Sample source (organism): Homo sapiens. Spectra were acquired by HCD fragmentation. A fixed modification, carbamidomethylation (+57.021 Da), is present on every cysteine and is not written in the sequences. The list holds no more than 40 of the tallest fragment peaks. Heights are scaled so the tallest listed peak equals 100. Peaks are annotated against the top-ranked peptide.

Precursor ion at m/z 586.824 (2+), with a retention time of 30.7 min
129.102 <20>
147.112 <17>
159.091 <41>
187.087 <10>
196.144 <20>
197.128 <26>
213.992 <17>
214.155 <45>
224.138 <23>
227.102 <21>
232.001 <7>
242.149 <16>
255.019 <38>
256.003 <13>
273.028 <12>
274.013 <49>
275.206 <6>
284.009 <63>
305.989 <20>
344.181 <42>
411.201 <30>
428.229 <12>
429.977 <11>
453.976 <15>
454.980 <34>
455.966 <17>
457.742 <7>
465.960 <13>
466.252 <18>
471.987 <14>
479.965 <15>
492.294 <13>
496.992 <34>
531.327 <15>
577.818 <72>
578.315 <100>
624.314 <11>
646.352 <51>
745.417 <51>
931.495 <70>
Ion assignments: 147.112 is y1, 275.206 is y2, 531.327 is y4, 646.352 is y5, 745.417 is y6, 931.495 is y7, 466.252 is y7^2, 242.149 is b2, 428.229 is b3, 129.102 is y1-H2O, 457.742 is y7-NH3^2, 224.138 is b2-H2O, 411.201 is b3-NH3, 624.314 is b5-H2O, 214.155 is a2, 577.818 is precursor-H2O^2, 578.315 is precursor-NH3^2, 159.091 is imm. W
Best candidate: QLWVDQQKK [secure, 99%]
Modified residues: none; Elemental formula: C53H85N15O15; Theoretical neutral mass: 1171.6350 Da; Intensity explained: 55%; Bonds covered: 6 of 8; From protein: Fidgetin-like protein 1 (FIGNL1, Q6PIW4); Protein's organism: Homo sapiens; Neutral mass: 1171.633 Da